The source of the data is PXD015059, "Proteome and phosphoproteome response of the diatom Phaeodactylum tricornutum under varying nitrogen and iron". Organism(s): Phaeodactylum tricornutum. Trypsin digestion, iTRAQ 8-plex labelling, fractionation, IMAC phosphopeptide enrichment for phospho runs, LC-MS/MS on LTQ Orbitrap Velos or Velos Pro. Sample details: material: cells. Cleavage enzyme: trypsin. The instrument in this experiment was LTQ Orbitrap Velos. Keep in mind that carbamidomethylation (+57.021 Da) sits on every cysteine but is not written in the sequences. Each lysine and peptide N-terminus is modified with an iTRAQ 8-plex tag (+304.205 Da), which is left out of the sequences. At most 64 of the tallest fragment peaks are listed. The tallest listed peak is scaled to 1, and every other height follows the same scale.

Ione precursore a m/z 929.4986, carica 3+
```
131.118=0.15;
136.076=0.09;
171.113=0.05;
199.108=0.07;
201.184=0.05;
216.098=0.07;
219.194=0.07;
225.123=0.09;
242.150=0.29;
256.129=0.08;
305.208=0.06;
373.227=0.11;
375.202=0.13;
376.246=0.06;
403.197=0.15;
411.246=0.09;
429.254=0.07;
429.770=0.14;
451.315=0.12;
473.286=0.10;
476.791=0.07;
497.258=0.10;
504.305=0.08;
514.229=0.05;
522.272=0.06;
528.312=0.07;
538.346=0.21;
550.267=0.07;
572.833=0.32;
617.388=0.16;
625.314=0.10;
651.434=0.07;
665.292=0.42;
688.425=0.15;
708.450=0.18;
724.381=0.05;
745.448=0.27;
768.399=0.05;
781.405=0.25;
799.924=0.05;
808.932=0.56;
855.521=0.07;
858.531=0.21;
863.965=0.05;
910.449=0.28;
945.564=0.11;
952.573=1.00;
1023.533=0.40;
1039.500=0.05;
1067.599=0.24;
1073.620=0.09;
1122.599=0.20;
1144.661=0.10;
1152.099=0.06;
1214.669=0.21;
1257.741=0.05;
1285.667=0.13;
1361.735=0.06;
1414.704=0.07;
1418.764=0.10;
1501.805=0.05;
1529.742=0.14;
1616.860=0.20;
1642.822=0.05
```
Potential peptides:
#1 AGAIAGLSQALDEYVIEGVQHNAR | 99%
Modified residues: only the fixed ones | Chemical formula: C114[13C]7H196N35[15N]O39 | Monoisotopic mass: 2785.4666 Da | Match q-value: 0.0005 | Protein match: Biotin carboxylase C-terminal domain-containing protein (PTTT1_LOCUS35139, A0A8J9SAT3) | Residues: 408-431 | Protein's organism: Phaeodactylum tricornutum | Measured neutral mass: 2785.474 Da | Order not shown by the fragments: G2-A3, H21-R24
Peak labels: 136.08 (Y immonium), 242.15 (internal-GAI), 376.25 (b1), 497.26 (y4), 504.31 (b3), 617.39 (b4), 625.31 (y5), 688.43 (b5), 724.38 (y6), 745.45 (b6), 781.41 (y7), 858.53 (b7), 910.45 (y8), 945.56 (b8), 1023.53 (y9), 1073.62 (b9), 1122.60 (y10), 1144.66 (b10), 1257.74 (b11), 1285.67 (y11), 1414.70 (y12), 1501.81 (b13), 1529.74 (y13), 1642.82 (y14)